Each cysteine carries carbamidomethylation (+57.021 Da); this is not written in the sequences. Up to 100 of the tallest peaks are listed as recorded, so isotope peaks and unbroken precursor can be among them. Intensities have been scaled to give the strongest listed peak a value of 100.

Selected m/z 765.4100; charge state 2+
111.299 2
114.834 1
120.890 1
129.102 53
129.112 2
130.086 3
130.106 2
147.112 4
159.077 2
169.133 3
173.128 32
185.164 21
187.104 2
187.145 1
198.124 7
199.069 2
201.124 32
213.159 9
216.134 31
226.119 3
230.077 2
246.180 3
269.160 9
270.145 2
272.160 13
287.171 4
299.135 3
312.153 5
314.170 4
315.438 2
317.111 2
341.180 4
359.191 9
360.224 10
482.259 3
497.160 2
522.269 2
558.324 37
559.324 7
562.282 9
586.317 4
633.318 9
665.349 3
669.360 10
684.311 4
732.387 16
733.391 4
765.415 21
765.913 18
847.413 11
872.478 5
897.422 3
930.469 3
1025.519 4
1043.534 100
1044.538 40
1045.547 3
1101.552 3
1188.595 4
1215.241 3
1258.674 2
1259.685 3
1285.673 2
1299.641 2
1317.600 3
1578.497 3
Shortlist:
* SLASKPVDVASDNVK	0.99
Formula: C65H112N18O24
Calculated monoisotopic mass: 1528.8097 Da
Precursor mass error: -2.8 ppm
Share of listed intensity explained: 76%
Protein: Trimeric intracellular cation channel type B (TMEM38B, Q9NVV0)
Residues: 269-283
Observed mass: 1528.805 Da
Residues whose order the peaks leave open: S1-L2, P6-V7, S11-D12
Fragment assignments:
129.102  y1-H2O
130.086  y1-NH3
130.106  y1-H2O isotope
147.112  y1
159.077  int(AS)
173.128  a2
198.124  int(SK-H2O)
201.124  b2
216.134  int(SK)
230.077  int(DN)
246.180  y2
269.160  int(ASK-H2O)
272.160  b3
287.171  int(ASK)
312.153  int(PVD)
314.170  int(VDV)
341.180  b4-H2O
359.191  b4
360.224  y3
482.259  int(PVDVA)
522.269  y10++
562.282  y5
586.317  y11++
633.318  y6
665.349  y13++
732.387  y7
733.391  y7 isotope
765.415  p++
765.913  p++ isotope
847.413  y8
1025.519  y10-H2O
1043.534  y10
1044.538  y10 isotope
1045.547  y10 2nd isotope

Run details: Sample source (organism): Homo sapiens. Fragmentation technique: HCD.